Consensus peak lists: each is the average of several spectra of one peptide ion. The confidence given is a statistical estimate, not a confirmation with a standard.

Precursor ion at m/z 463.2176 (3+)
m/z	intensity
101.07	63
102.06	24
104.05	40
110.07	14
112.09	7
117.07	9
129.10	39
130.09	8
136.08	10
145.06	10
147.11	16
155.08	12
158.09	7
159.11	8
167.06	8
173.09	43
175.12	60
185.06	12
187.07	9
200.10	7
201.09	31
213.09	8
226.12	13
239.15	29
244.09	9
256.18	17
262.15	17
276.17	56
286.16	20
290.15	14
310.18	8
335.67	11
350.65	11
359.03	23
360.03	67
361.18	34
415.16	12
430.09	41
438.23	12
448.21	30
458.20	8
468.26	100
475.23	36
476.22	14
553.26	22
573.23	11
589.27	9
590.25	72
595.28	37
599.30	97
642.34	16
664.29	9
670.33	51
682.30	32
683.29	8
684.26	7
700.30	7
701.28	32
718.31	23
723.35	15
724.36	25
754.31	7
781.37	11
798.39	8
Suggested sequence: VRPDMAQN[Deamidated]NADR
Confidence: highly likely, 85%
Also possible: VRPDMAQNN[Deamidated]ADR [less likely, 15%]
Localization is not certain.
PTMs: deamidation on N8; Calculated monoisotopic mass: 1386.6310 Da; Intensity explained: 54%; Source protein: Antigen 43 (flu, P39180); Order taken from the database: V1-R2, P3-D4
Fragment assignments (first sequence):
468.26,b4
599.30,b5
590.25,y5
101.07,Imm-Q
175.12,y1
670.33,b6
104.05,Imm-M
475.23,y4
361.18,y3
701.28,y6-NH3
239.15,b2-NH3
718.31,y6
256.18,b2
642.34,a6
290.15,y2
226.12,b4-NH3^2
415.16,int. PDMA
335.67,b6^2
573.23,y5-NH3
350.65,y6-H2O^2
781.37,b7-NH3
187.07,int. AD
244.09,int. QN[Deamidated]
798.39,b7
213.09,int. PD
458.20,y4-NH3
700.30,y6-H2O
158.09,y1-NH3
112.09,Imm-R-NH3
200.10,int. AQ

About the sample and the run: Species sampled: Escherichia coli. Fragmentation technique: HCD.